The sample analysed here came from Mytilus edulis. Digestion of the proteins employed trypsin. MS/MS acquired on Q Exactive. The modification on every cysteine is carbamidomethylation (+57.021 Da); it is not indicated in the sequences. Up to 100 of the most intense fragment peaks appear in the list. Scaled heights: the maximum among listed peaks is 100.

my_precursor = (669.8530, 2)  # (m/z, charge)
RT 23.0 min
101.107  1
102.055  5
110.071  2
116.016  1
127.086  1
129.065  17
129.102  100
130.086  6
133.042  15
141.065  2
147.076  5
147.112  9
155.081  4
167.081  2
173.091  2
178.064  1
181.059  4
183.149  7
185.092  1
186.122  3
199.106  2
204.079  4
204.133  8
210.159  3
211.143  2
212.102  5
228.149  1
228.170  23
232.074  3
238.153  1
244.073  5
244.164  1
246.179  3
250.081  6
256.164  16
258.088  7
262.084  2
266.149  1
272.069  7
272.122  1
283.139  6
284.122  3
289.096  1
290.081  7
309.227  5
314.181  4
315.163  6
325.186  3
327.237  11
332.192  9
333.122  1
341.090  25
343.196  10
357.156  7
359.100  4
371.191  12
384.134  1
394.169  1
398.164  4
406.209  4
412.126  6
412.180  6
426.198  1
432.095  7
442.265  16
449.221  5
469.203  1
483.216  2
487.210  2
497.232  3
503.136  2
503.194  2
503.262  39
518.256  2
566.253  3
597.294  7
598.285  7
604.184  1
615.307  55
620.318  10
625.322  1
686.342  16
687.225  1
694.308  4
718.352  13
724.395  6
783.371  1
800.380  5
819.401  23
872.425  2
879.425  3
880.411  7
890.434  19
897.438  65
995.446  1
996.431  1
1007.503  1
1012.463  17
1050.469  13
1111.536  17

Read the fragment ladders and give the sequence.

Precursor m/z 669.8530 at 2+ works out to 1337.691 Da neutral mass.

y ladder (C-terminus first), start = water + proton (19.018):
y1 147.112: +128.094 = K
y2 204.133: +57.021 = G
y3 332.192: +128.059 = Q
y? 518.256: +186.064 = a gap that could be W, or A + D, or E + G
y? 615.307: +97.051 = P
y? 686.342: +71.035 = A
y? 800.380: +114.038 = N
y? 897.438: +97.058 = P
y? 1012.463: +115.025 = D
y? 1111.536: +99.073 = V
The last y ion falls 227.16 short of MH+, which corresponds to a gap that could be K + V

Stepping through the b ions from the N-terminus, beginning from a proton (1.007):
b2 228.170: +227.163 = a gap that could be K + V
b3 327.237: +99.067 = V
b4 442.265: +115.028 = D
b? 724.395: +282.130 = residues left unassigned
b? 1007.503: +283.108 = residues left unassigned
Step from the last b ion to MH+ less water: 313.19 = residues left unassigned

From these steps alone: {227.163}VDPNAP{186.064}QGK.

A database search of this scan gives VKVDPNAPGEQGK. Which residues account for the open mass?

The gap of 227.163 is VK, calculated 227.163.
The gap of 186.064 is GE, calculated 186.064.
Total: 1337.694 Da calculated, 1337.691 Da from the precursor.

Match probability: 0.99
Fragment annotation: y1+ = 147.112; y2+ = 204.133; y3+ = 332.192; y5+ = 518.256; y6+ = 615.307; y7+ = 686.342; y8+ = 800.380; y9+ = 897.438; y9++ = 449.221; y10+ = 1012.463; y11+ = 1111.536; y12++ = 620.318; b2+ = 228.170; b3+ = 327.237; b4+ = 442.265; b7+ = 724.395; b10+ = 1007.503; y1-H2O+ = 129.102; y1-NH3+ = 130.086; y2-H2O+ = 186.122; y3-H2O+ = 314.181; y3-NH3+ = 315.163; y6-H2O+ = 597.294; y6-NH3+ = 598.285; y9-H2O+ = 879.425; y9-NH3+ = 880.411; y10-NH3+ = 995.446; b2-H2O+ = 210.159; b2-NH3+ = 211.143; b3-H2O+ = 309.227; PNA internal = 283.139; PGE internal = 284.122; KVD internal = 343.196; DPNA internal = 398.164; PGEQ internal = 412.180; VDPN internal = 426.198; PGEQG internal = 469.203; PNAPGE internal = 566.253; immonium K = 101.107; immonium E = 102.055